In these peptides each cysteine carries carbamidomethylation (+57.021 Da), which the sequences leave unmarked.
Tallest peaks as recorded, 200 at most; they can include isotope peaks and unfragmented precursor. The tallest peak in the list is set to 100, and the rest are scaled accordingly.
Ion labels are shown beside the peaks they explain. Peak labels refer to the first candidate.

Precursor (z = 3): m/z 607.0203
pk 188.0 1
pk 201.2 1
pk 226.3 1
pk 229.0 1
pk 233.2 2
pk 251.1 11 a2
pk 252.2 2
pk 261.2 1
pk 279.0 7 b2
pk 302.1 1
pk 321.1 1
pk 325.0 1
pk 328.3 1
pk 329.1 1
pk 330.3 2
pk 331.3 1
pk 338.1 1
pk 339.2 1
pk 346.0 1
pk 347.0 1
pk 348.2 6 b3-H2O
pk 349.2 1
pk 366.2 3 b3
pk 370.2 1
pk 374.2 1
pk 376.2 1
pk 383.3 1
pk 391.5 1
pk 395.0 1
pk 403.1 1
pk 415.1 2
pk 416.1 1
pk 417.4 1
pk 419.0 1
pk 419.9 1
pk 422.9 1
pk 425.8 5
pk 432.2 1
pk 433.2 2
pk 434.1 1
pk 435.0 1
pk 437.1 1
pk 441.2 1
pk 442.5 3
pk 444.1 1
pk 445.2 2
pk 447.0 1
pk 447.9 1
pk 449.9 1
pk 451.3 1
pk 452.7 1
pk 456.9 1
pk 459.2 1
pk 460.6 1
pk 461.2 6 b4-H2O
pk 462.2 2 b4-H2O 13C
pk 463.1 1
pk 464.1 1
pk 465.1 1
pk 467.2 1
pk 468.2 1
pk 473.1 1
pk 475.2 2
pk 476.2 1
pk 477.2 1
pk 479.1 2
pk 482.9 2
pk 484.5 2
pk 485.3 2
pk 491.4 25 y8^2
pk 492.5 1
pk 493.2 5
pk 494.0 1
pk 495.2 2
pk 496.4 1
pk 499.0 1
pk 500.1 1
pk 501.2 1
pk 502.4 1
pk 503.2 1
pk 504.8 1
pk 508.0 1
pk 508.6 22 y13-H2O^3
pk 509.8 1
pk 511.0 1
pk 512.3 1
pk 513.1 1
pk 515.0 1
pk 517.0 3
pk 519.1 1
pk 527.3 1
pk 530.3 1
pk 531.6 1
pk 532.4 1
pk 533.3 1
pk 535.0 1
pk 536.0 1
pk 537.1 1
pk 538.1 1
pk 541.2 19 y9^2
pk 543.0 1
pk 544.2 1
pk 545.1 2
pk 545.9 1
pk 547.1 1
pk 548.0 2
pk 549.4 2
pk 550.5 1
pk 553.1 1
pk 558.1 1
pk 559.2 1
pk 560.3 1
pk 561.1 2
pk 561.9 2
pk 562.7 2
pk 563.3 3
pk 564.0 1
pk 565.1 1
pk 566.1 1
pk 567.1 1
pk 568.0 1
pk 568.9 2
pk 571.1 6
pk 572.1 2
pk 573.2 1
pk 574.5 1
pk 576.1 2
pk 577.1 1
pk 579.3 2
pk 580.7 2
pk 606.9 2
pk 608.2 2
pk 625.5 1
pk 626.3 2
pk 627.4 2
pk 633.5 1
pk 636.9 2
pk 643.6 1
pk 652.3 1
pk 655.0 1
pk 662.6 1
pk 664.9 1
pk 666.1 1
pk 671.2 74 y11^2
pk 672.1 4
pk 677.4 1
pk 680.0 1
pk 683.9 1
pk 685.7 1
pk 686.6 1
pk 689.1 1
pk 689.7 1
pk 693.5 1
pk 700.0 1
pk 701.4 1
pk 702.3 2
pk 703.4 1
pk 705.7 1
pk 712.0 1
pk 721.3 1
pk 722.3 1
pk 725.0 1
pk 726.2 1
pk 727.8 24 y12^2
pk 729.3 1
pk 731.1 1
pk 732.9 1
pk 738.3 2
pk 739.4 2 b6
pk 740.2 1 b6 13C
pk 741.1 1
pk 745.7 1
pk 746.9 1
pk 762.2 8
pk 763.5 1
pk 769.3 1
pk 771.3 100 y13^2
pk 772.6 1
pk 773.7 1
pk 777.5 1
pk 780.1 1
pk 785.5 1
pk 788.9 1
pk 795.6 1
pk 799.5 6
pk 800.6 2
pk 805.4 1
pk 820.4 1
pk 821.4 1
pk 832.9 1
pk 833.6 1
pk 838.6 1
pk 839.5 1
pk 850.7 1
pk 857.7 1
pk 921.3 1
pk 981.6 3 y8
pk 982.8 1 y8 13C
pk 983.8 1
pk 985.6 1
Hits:
1. DYSLFLVPQLIRNKI 99%
Formula: C86H139N21O22 | Calculated mass: 1818.0404 Da | Error: -0.7 ppm | Share of listed intensity explained: 59% | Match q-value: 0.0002 | Organism: Schizosaccharomyces pombe | Precursor neutral mass: 1818.039 Da | Order taken from the database: D1-Y2, F5-L6, P8-I15

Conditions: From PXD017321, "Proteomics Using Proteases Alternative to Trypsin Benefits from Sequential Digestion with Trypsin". Source species: Schizosaccharomyces pombe OY26. Instrument: LTQ Orbitrap Elite (fragmentation by CID). Fragment masses are of low resolution, good to about 0.5 m/z.